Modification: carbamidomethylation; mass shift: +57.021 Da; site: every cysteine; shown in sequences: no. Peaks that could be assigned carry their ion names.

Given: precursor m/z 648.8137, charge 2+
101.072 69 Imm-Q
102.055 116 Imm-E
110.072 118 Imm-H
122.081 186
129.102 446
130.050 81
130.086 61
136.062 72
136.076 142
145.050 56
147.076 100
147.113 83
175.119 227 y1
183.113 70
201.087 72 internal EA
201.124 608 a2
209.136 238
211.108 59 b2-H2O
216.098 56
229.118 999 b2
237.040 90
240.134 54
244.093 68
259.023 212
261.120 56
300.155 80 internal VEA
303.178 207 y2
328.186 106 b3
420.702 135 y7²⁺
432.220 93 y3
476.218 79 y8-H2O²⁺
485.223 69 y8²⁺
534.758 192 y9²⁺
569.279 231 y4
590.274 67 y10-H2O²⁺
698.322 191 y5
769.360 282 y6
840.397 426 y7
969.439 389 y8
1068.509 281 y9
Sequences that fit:
1) VEVEAAEHEQR: 99%
PTMs: none
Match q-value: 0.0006
Source protein: Tropomyosin (A0A1I8H8N3)
Protein's organism: Macrostomum lignano
Order taken from the database: V1-E2

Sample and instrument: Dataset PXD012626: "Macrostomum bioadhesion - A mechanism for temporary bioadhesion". The sample derives from Macrostomum lignano. Conditions of this sample: strain: DV1. Digested with trypsin. These are HCD spectra acquired on Q Exactive.